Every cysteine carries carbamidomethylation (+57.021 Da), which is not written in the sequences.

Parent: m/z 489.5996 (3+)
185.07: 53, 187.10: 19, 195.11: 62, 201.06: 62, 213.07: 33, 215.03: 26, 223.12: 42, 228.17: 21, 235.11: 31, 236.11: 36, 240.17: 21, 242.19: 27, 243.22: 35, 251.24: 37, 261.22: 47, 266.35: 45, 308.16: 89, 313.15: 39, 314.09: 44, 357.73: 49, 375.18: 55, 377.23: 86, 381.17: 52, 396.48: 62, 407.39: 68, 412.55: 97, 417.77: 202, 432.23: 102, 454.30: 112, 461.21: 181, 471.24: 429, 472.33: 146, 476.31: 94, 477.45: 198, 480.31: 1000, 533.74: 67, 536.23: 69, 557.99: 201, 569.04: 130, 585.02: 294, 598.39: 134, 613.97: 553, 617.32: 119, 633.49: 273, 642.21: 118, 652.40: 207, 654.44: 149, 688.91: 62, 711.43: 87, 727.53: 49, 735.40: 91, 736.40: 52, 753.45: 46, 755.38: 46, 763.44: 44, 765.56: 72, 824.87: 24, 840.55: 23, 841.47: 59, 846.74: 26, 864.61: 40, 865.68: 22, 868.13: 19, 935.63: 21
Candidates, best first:
  QAGVGAAVVAELSER(+10), toss-up, 55%
  anything else, toss-up, 45%
Neutral mass: 1465.777 Da
Fragment matches:
ion	m/z
y1	185.07
b3-NH3	240.17
y2	314.09
b9++	377.23
y7++	407.39
b10++	412.55
b11++	477.45
b14++	642.21
b8	654.44
b9-H2O	735.40
b9-H2O M+1	736.40
b9	753.45

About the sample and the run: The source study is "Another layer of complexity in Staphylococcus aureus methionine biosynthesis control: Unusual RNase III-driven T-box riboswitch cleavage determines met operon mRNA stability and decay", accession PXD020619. Sample: Staphylococcus aureus subsp. aureus str. Newman. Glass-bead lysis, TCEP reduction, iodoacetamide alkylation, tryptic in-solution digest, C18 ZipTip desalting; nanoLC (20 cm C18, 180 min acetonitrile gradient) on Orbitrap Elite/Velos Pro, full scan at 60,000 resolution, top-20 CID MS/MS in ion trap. Conditions of this sample: strain: Newman; material: cells; medium: chemically defined medium without methionine; treatment: methionine addition after methionine deprivation; dose: 10 mM methionine. The digesting enzyme was trypsin. Fragments were measured at unit resolution, so match them within 0.5 m/z.